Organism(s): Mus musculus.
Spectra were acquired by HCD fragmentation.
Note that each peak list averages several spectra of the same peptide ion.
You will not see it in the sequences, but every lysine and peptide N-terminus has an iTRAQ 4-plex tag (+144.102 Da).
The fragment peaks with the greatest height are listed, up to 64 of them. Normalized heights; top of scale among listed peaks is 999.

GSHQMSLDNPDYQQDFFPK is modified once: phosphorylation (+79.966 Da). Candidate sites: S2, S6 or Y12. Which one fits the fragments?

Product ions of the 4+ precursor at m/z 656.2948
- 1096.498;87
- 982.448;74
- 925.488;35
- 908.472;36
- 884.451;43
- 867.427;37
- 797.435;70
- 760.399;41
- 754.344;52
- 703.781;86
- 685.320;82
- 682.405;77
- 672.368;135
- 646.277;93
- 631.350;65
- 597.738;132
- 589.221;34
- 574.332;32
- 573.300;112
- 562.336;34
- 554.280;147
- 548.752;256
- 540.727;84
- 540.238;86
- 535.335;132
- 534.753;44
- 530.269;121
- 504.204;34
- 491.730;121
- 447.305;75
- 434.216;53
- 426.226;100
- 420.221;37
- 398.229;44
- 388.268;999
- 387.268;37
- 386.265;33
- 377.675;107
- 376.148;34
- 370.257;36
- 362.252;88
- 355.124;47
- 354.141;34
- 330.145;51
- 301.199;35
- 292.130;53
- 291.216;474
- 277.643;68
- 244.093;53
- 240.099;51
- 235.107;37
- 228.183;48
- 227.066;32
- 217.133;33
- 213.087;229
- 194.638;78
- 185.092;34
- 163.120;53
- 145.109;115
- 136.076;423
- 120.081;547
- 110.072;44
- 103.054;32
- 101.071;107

Checked against b3 at 426.226, b4 at 554.280 and b5 at 685.320: S6 fits, no fit for S2. Evidence: b9 2+ at 597.738 and b11 2+ at 703.781. Fits S6. Does not fit Y12. The modification is placed on S6, which gives GSHQMS(ph)LDNPDYQQDFFPK.

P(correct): 0.99
Explained peaks:
ion	m/z
immonium Q	101.07
immonium H	110.07
immonium F	120.08
immonium Y	136.08
intact tag	145.11
PD-CO internal	185.09
y2 2+	194.64
PD internal	213.09
QD internal	244.09
b4 2+	277.64
y1	291.22
YQ internal	292.13
y2-H2O	370.26
PDY internal	376.15
b6-H3PO4 2+	377.68
y2	388.27
a3	398.23
b3	426.23
b7-H3PO4 2+	434.22
b8-H3PO4 2+	491.73
PDYQ internal	504.20
y3	535.34
b9-H3PO4 2+	548.75
b4	554.28
b9-NH3 2+	589.22
b9 2+	597.74
y4	682.41
b5	685.32
b11 2+	703.78
b6-H3PO4	754.34
y5	797.44
b7-H3PO4	867.43
y6-NH3	908.47
y6	925.49
b8-H3PO4	982.45
b9-H3PO4	1096.50